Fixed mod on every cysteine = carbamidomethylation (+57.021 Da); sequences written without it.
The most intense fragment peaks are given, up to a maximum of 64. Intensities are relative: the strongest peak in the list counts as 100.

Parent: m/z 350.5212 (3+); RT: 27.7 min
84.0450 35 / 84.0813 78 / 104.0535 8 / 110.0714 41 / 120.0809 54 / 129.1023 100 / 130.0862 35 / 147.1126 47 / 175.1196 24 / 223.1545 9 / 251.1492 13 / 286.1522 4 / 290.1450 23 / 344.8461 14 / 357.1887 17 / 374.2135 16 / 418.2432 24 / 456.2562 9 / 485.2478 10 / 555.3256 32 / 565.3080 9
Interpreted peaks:
175.1196 y(1)
290.1450 y(2)
418.2432 y(3)
565.3080 y(4)
286.1522 b(2)
357.1887 b(3)
485.2478 b(4)
344.8461 prec-17^3
84.0450 imm(E-18)
84.0813 imm(K-17)
120.0809 imm(F)
Assignment: REAQFKDR - 99%
PTMs: none; Molecular formula: C44H72N16O14; Mass error: +0.4 ppm; Explained intensity: 49%; Cleavages seen: 6 of 7; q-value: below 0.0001; Taxon: Pseudomonas putida; Measured neutral mass: 1048.542 Da; Stretches of unproven order: R1-E2

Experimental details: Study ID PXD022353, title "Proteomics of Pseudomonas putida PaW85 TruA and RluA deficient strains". organism=Pseudomonas putida KT2440. Sample conditions: strain: PaW85 (KT2440 isogenic); material: whole cells; genotype: wild type; medium: M9 glucose + casamino acids; time: mid-log phase. The sample was digested using trypsin. Source instrument: LTQ Orbitrap XL.